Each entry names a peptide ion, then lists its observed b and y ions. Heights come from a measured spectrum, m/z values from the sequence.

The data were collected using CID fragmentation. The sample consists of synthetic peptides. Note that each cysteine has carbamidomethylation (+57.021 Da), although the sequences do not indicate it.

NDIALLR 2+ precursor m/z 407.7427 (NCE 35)
175.119,4% [y1];
230.077,34% [b2];
288.203,10% [y2];
293.208,1% [y5^2+];
343.161,70% [b3];
350.721,7% [y6^2+];
401.287,23% [y3];
414.198,4% [b4];
472.324,100% [y4];
527.282,5% [b5];
585.408,67% [y5];
640.366,3% [b6];
700.435,6% [y6]

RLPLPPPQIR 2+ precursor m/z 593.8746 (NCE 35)
175.119,7% [y1];
270.192,13% [b2];
288.203,3% [y2];
289.195,5% [b5^2+];
305.687,5% [y5^2+];
337.721,5% [b6^2+];
354.214,20% [y6^2+];
367.245,2% [b3];
386.247,3% [b7^2+];
450.277,5% [b8^2+];
459.282,2% [y8^2+];
480.329,65% [b4];
506.819,4% [b9^2+];
513.314,6% [y4];
515.824,3% [y9^2+];
577.382,17% [b5];
610.367,8% [y5];
674.435,5% [b6];
707.420,60% [y6];
771.488,6% [b7];
820.504,5% [y7];
899.546,27% [b8];
917.557,100% [y8];
1012.630,30% [b9];
1030.641,45% [y9]

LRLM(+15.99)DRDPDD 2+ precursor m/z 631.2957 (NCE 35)
270.192,4% [b2];
346.124,9% [y3];
401.224,2% [b6^2+];
458.737,100% [b7^2+];
461.151,4% [y4];
530.312,6% [b4];
564.777,43% [b9^2+];
574.754,8% [y9^2+];
617.253,19% [y5];
645.339,13% [b5];
801.440,2% [b6];
916.467,8% [b7];
992.399,4% [y8]

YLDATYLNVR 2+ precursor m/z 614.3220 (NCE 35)
175.119,2% [y1];
274.187,4% [y2];
277.155,20% [b2];
383.216,1% [y6^2+];
388.230,18% [y3];
392.182,20% [b3];
418.735,1% [y7^2+];
463.219,13% [b4];
476.248,1% [y8^2+];
501.314,29% [y4];
532.790,2% [y9^2+];
564.266,15% [b5];
664.378,47% [y5];
727.330,10% [b6];
765.425,44% [y6];
836.462,22% [y7];
840.414,7% [b7];
951.489,100% [y8];
954.457,3% [b8];
1053.525,7% [b9];
1064.573,3% [y9]

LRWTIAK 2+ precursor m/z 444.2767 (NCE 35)
147.113,17% [y1];
218.150,19% [y2];
270.192,5% [b2];
279.163,1% [b4^2+];
331.234,4% [y3];
371.224,2% [b6^2+];
387.735,3% [y6^2+];
432.282,2% [y4];
456.272,1% [b3];
557.319,12% [b4];
618.361,10% [y5];
670.404,50% [b5];
741.441,100% [b6]

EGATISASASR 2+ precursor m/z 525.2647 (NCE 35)
175.119,2% [y1];
187.071,1% [b2];
258.108,2% [b3];
262.151,5% [y2];
333.188,7% [y3];
359.156,3% [b4];
396.714,2% [y8^2+];
420.220,20% [y4];
432.233,2% [y9^2+];
472.240,10% [b5];
491.257,16% [y5];
559.272,2% [b6];
578.289,100% [y6];
630.309,1% [b7];
691.373,20% [y7];
792.421,10% [y8];
863.458,2% [y9];
920.480,2% [y10]

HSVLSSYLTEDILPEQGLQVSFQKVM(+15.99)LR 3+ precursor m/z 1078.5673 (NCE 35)
306.161,1% [b6^2+];
324.167,3% [b3];
387.693,1% [b7^2+];
435.238,3% [y3];
437.251,10% [b4];
512.784,3% [y8^2+];
524.283,6% [b5];
534.307,6% [y4];
562.318,1% [y9^2+];
611.315,3% [b6];
662.402,7% [y5];
711.400,8% [y12^2+];
774.378,9% [b7];
775.430,14% [y13^2+];
790.460,6% [y6];
839.951,4% [y14^2+];
842.925,2% [b15^2+];
887.462,18% [b8];
888.477,100% [y15^2+];
906.954,3% [b16^2+];
935.465,2% [b17^2+];
937.529,7% [y7];
945.019,22% [y16^2+];
988.510,11% [b9];
992.007,2% [b18^2+];
1001.561,32% [y17^2+];
1024.561,24% [y8];
1056.036,7% [b19^2+];
1059.075,28% [y18^2+];
1105.571,6% [b20^2+];
1117.552,8% [b10];
1123.629,24% [y9];
1149.087,1% [b21^2+];
1174.120,52% [y20^2+];
1222.621,4% [b22^2+];
1230.662,34% [y21^2+];
1232.579,18% [b11];
1251.688,12% [y10];
1286.650,6% [b23^2+];
1312.194,22% [y22^2+];
1345.663,18% [b12];
1355.710,29% [y23^2+];
1364.772,7% [y11];
1400.232,88% [b25^2+];
1421.793,8% [y12];
1455.768,53% [y25^2+];
1458.747,36% [b13];
1473.750,16% [b26^2+];
1530.292,2% [b27^2+];
1549.852,31% [y13];
1555.800,3% [b14];
1678.895,3% [y14];
1684.843,3% [b15];
1775.947,13% [y15];
1812.901,2% [b16];
1869.923,1% [b17];
1983.007,2% [b18]

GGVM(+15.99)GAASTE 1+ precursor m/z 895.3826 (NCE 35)
336.140,2% [y3];
407.177,5% [y4];
418.175,2% [b5];
478.214,10% [y5];
489.213,26% [b6];
535.236,14% [y6];
560.250,100% [b7];
647.282,52% [b8];
682.271,29% [y7];
748.329,43% [b9];
781.340,3% [y8];
838.361,4% [y9]

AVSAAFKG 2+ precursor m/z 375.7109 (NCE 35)
171.113,29% [b2];
204.134,2% [y2];
258.145,6% [b3];
290.658,9% [y6^2+];
329.182,8% [b4];
338.195,33% [b7^2+];
340.192,3% [y7^2+];
351.203,9% [y3];
400.219,5% [b5];
422.240,13% [y4];
493.277,10% [y5];
547.287,4% [b6];
580.309,100% [y6];
675.382,2% [b7]

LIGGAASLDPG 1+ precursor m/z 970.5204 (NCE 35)
412.255,1% [b5];
483.293,4% [b6];
559.272,1% [y6];
570.325,5% [b7];
683.409,10% [b8];
744.352,4% [y9];
798.436,100% [b9]

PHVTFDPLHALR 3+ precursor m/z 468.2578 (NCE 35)
175.119,4% [y1];
235.119,40% [b2];
248.653,30% [y4^2+];
288.203,5% [y2];
305.195,3% [y5^2+];
334.187,7% [b3];
349.169,4% [b6^2+];
353.722,100% [y6^2+];
359.240,20% [y3];
397.695,29% [b7^2+];
411.235,8% [y7^2+];
435.235,3% [b4];
454.237,3% [b8^2+];
484.769,6% [y8^2+];
496.299,36% [y4];
522.767,5% [b9^2+];
535.293,26% [y9^2+];
558.285,2% [b10^2+];
582.303,5% [b5];
584.827,58% [y10^2+];
609.383,5% [y5];
614.827,1% [b11^2+];
653.357,4% [y11^2+];
697.330,48% [b6];
706.436,12% [y6];
794.383,3% [b7];
821.463,4% [y7];
907.467,5% [b8];
968.531,3% [y8]